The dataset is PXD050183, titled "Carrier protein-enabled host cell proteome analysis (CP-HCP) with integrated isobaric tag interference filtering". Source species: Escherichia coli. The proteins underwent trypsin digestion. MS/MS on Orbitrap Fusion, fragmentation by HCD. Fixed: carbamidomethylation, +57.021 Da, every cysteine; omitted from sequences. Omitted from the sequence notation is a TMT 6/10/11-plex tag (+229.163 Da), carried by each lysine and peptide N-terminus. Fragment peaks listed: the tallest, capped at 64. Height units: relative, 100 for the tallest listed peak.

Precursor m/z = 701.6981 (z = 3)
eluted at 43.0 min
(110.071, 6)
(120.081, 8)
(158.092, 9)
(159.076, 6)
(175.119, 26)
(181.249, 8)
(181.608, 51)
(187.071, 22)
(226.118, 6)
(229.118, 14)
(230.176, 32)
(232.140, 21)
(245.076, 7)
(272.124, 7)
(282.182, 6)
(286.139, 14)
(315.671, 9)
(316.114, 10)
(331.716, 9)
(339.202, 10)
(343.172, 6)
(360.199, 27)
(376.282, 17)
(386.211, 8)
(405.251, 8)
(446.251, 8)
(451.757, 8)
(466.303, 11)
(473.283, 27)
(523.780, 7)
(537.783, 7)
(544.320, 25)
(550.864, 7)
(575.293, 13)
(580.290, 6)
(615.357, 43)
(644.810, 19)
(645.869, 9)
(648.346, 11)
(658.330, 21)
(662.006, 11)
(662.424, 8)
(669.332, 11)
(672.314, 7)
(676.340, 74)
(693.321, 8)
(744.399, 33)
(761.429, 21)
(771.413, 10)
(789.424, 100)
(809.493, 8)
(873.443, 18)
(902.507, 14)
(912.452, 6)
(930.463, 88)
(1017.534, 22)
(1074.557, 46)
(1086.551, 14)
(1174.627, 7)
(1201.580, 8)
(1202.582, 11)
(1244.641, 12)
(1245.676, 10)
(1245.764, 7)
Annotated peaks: 175.12 y1 | 232.14 y2 | 360.20 y3 | 473.28 y4 | 544.32 y5 | 615.36 y6 | 744.40 y7 | 873.44 y8 | 930.46 y9 | 1086.55 y11 | 1201.58 y12 | 575.29 b3 | 676.34 b4 | 789.42 b5 | 902.51 b6 | 1017.53 b7 | 1074.56 b8 | 158.09 y1-NH3 | 343.17 y3-NH3 | 912.45 y9-H2O | 658.33 b4-H2O | 771.41 b5-H2O | 761.43 a5 | 159.08 int. GE-CO | 187.07 int. GE | 229.12 int. ID | 272.12 int. DGV | 286.14 int. IDG | 316.11 int. GEE | 1202.58 y12 M+1
Best candidate: DTT[+27.9949]TIIDGVGEEAAIQGR
Probability correct: 0.70
Close rivals: DT[+27.9949]TTIIDGVGEEAAIQGR - 0.10; DTTT[+27.9949]IIDGVGEEAAIQGR - 0.05
Positional isomers that this scan does not fully resolve.
Measured neutral mass: 2102.072 Da